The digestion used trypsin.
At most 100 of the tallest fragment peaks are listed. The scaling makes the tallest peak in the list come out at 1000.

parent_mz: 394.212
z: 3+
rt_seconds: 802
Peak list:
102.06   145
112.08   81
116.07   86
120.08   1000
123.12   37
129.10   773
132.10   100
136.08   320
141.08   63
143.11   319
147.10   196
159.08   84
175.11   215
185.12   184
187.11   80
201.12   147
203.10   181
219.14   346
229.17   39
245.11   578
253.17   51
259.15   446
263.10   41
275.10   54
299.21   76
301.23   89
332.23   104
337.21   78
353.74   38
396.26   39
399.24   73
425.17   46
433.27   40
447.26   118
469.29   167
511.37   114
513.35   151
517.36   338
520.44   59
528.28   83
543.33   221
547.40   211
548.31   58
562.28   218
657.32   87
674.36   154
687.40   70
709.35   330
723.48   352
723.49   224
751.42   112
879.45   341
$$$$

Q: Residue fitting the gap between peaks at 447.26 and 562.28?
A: A residue mass of 115.03, that of aspartate (D), matches the observed gap of 115.02.

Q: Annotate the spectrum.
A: 120.08 Imm-F; 879.45 y8; 709.35 y6; 562.28 y5; 203.10 b2; 447.26 y4; 332.23 y3

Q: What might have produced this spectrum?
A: TTVGLFDDGKK (prob. 0.99)